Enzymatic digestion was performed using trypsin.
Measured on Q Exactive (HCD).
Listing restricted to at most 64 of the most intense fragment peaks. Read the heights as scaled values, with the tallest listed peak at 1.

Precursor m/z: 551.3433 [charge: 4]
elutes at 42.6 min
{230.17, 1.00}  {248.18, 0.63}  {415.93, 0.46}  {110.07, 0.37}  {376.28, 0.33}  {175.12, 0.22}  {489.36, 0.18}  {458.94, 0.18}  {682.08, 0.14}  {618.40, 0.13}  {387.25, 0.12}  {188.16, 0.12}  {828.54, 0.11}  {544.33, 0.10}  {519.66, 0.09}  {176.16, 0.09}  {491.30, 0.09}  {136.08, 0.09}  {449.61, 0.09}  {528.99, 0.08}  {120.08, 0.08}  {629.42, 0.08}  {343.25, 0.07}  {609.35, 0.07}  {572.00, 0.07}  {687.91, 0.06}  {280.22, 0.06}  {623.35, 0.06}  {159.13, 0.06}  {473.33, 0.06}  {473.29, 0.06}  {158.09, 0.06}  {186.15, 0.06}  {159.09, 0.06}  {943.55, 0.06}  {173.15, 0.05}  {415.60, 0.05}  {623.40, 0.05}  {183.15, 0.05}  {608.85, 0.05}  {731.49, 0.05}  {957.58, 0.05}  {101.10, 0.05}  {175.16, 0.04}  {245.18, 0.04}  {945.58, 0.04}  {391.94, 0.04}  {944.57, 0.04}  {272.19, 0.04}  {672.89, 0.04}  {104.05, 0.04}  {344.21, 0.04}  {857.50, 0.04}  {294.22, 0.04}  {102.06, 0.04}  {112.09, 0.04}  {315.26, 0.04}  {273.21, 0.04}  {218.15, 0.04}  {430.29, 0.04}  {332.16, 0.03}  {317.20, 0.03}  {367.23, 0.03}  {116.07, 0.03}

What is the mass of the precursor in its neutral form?
Evaluating 4 × (m/z − 1.00728) gives 2201.344 Da.

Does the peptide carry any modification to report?
Yes, it is modified: a TMT 6/10/11-plex tag on the N-terminus, a TMT 6/10/11-plex tag on K1, a TMT 6/10/11-plex tag on K4 and a TMT 6/10/11-plex tag on K11.

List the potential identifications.
(+229.16)-K(+229.16)ADK(+229.16)DEPLELK(+229.16)
Est. probability: 0.99

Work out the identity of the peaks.
102.06 is immonium E, 230.17 is cleaved tag, 245.18 is y2++, 294.22 is b1++, 376.28 is y1+, 387.25 is b3++, 415.93 is b5+++, 458.94 is b6+++, 489.36 is y2+, 491.30 is b7+++, 528.99 is b8+++, 544.33 is internal ADK(+229.16), 572.00 is b9+++, 618.40 is y3+, 623.40 is b5++, 687.91 is b6++, 731.49 is y4+, 828.54 is y5+, 857.50 is b9++, 957.58 is y6+

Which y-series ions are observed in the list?
y1, y2, y3, y4, y5 and y6.

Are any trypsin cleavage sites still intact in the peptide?
2, on the C-terminal side of K1 and K4.

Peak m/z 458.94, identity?
Identity of m/z 458.94: b6+++ - the first 6 residues (KADKDE), charge 3+.

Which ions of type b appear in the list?
b1, b3, b5, b6, b7, b8 and b9.